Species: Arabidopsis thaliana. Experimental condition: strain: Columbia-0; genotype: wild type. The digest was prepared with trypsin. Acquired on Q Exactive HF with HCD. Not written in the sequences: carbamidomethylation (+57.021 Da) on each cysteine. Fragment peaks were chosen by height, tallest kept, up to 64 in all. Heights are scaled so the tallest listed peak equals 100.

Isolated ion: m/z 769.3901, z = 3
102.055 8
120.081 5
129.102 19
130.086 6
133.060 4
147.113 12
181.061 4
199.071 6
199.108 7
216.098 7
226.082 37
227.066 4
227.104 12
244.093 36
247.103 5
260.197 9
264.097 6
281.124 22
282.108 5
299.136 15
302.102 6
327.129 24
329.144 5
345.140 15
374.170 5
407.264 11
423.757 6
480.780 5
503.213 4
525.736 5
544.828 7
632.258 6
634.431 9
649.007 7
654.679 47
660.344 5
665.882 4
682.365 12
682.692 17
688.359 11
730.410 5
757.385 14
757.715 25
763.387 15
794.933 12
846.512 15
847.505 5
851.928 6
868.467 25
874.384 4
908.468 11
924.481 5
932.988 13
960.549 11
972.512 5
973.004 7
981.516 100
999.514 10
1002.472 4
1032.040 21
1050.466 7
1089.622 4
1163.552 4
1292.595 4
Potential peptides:
  ENTPEFEELEKNPDKVFLK | 99%
Modified residues: none
Error: +0.3 ppm
Matched intensity: 71%
Bond coverage: 14 of 18
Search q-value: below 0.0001
Order not fixed by the main ion series: E1-N2, L9-E10, P13-D14, K15-V16
Peak assignments: [(102.055, "a1"), (120.081, "immonium F"), (129.102, "y1-H2O"), (130.086, "y1-NH3"), (147.113, "y1"), (199.108, "int. TP"), (216.098, "a2"), (226.082, "b2-H2O"), (227.066, "b2-NH3"), (227.104, "int. PE"), (244.093, "b2"), (260.197, "y2"), (327.129, "b3-H2O"), (345.140, "b3"), (374.170, "int. PEF"), (407.264, "y3"), (423.757, "y7++"), (480.780, "y8++"), (503.213, "int. PEFE"), (544.828, "y9++"), (632.258, "int. PEFEE"), (634.431, "y5"), (654.679, "y16+++"), (665.882, "y11++"), (688.359, "y17+++"), (730.410, "y12++"), (763.387, "p-H2O+++"), (794.933, "y13++"), (846.512, "y7"), (868.467, "y14++"), (924.481, "y15-NH3++"), (932.988, "y15++"), (960.549, "y8"), (972.512, "y16-H2O++"), (973.004, "y16-NH3++"), (981.516, "y16++"), (1032.040, "y17++")]